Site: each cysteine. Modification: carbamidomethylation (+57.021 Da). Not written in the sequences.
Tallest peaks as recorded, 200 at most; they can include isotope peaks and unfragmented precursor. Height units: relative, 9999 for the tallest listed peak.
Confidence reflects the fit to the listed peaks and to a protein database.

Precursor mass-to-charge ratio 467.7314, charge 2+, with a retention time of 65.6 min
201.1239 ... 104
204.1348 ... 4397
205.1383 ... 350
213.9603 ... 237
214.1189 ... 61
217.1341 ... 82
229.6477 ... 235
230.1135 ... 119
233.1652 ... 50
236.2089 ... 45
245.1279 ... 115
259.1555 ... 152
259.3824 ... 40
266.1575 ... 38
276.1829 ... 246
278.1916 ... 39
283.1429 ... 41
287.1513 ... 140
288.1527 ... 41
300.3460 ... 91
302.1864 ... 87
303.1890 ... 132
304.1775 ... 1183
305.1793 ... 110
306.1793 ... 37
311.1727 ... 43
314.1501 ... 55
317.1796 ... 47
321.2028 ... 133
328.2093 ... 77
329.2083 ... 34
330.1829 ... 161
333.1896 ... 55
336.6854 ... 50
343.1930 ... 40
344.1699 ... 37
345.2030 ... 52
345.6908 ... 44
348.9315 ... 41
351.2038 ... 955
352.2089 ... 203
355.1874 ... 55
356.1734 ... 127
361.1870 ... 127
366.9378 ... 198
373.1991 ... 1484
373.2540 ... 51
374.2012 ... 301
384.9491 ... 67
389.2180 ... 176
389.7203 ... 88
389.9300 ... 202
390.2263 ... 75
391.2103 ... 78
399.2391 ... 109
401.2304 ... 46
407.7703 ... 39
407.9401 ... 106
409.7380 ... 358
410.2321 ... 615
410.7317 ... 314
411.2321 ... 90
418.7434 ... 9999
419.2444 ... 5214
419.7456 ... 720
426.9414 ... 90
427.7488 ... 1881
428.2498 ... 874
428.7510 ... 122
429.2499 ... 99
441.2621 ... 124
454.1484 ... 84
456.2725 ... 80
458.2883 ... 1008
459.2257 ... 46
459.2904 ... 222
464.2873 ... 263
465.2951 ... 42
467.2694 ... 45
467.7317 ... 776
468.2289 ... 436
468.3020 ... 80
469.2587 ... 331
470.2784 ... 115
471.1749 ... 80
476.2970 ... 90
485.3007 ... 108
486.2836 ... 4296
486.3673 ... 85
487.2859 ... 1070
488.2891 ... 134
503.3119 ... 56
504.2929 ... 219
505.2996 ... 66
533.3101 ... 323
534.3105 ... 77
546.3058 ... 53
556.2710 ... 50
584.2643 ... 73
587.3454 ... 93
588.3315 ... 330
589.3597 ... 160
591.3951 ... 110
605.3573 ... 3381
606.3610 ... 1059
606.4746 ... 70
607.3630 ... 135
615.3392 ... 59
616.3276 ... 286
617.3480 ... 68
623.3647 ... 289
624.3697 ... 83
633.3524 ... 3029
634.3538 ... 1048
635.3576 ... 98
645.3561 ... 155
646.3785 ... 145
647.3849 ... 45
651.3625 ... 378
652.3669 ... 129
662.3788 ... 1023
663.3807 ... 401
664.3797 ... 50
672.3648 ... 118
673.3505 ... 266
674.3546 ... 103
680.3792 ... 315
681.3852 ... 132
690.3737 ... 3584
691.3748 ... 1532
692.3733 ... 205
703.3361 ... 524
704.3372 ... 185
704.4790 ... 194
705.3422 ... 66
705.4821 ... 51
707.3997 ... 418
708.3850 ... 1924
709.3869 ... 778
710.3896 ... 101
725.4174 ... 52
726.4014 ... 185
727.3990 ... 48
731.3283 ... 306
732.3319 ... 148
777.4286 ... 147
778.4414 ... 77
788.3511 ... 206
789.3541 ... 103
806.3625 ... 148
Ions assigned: 204.13: y2, 351.20: y3, 464.29: y4, 304.18: b2, 471.17: b3, 584.26: b4, 731.33: b5, 788.35: b6, 533.31: y5-H3PO4, 680.38: y6-H3PO4, 287.15: b2-NH3, 373.20: b3-H3PO4, 454.15: b3-NH3, 486.28: b4-H3PO4, 633.35: b5-H3PO4, 317.18: b5-H3PO4(2+), 690.37: b6-H3PO4, 345.69: b6-H3PO4(2+), 276.18: a2, 703.34: a5, 418.74: precursor-H3PO4(2+), 467.73: precursor(2+), 205.14: y2 isotope, 288.15: b2-NH3 isotope, 305.18: b2 isotope, 306.18: b2 2nd isotope, 352.21: y3 isotope, 374.20: b3-H3PO4 isotope, 419.24: precursor-H3PO4(2+) isotope, 419.75: precursor-H3PO4(2+) 2nd isotope, 465.30: y4 isotope, 468.23: precursor(2+) isotope, 487.29: b4-H3PO4 isotope, 488.29: b4-H3PO4 2nd isotope, 534.31: y5-H3PO4 isotope, 634.35: b5-H3PO4 isotope, 635.36: b5-H3PO4 2nd isotope, 681.39: y6-H3PO4 isotope, 691.37: b6-H3PO4 isotope, 692.37: b6-H3PO4 2nd isotope, 704.34: a5 isotope, 705.34: a5 2nd isotope, 732.33: b5 isotope, 789.35: b6 isotope
Sequences that fit:
* RFS[Phospho]LFGK (high, 95%)
* RFS[Phospho]IFGK (very low, 5%)
Elemental formula: C41H64N11O12P
Theoretical neutral mass: 933.4474 Da
Bond coverage: 5 of 6
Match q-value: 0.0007
Precursor neutral mass: 933.448 Da
Residues whose order the peaks leave open: R1-F2

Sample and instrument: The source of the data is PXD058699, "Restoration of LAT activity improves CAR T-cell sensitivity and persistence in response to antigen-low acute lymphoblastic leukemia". Derived from Homo sapiens. Experimental condition: strain: Jurkat (CD22BBz CAR clone) co-incubated with NALM6; material: cells; time: 15 min co-incubation; extract: phosphopeptides (TiO2 and Fe-NTA enrichment); fraction: high pH fraction 11. Digestion protease: trypsin. Instrument and fragmentation method: Q Exactive HF-X, HCD.